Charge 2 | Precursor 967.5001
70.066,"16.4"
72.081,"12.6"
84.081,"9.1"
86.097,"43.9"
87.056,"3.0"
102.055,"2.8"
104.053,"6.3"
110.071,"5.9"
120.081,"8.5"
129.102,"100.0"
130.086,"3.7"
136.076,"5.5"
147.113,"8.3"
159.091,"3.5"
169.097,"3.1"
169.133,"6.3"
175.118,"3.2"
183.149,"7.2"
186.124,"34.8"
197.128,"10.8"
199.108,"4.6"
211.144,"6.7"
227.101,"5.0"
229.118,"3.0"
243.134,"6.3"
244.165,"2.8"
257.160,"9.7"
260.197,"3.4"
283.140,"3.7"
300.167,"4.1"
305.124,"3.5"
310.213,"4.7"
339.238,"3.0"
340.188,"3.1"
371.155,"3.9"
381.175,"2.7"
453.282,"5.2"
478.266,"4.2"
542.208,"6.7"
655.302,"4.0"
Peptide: unknown
Measured neutral mass: 1932.986 Da

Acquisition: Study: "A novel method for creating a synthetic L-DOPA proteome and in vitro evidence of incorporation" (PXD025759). The sample was sourced from Homo sapiens. SH-SY5Y pellets lysed in urea/thiourea/C7BzO, reduced (TCEP), acrylamide-alkylated, trypsin digested, C18 cleaned; pooled digest reacted with tyrosinase (borate, ascorbate, hydroxylamine, 30 °C 4 h), 3 kDa filtered; nanoLC C18 140 min, Q Exactive Plus DDA top12. The sample: strain: SH-SY5Y; material: cell lysate tryptic digest (pooled, untreated cells); treatment: none (unconverted control digest); dose: none. Protease: trypsin.